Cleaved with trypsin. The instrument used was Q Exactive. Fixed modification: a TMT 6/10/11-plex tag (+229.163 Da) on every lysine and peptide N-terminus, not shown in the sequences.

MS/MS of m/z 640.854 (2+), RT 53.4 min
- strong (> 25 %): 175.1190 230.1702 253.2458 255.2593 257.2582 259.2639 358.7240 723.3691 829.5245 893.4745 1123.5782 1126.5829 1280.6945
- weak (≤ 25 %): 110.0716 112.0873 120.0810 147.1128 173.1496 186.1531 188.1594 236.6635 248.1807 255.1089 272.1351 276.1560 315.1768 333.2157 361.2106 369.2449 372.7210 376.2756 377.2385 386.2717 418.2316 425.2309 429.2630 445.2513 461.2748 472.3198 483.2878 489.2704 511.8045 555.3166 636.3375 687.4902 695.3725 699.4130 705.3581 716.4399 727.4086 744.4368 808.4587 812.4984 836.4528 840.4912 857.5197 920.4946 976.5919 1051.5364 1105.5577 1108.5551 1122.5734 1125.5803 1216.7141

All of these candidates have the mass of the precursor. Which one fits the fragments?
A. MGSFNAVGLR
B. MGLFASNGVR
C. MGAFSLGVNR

C, namely MGAFSLGVNR. Totals of matched b and y ions: 4 for A, 6 for B and 10 for C.

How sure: very strong
Ions assigned: 112.0873 = immonium R-17; 120.0810 = immonium F; 175.1190 = y1; 230.1702 = cleaved tag; 272.1351 = y2-17; 333.2157 = a1; 361.2106 = b1; 418.2316 = b2; 445.2513 = y4; 461.2748 = a3; 489.2704 = b3; 636.3375 = b4; 695.3725 = a5; 705.3581 = b5-18; 723.3691 = b5; 808.4587 = a6; 836.4528 = b6; 893.4745 = b7; 920.4946 = y9; 1280.6945 = precursor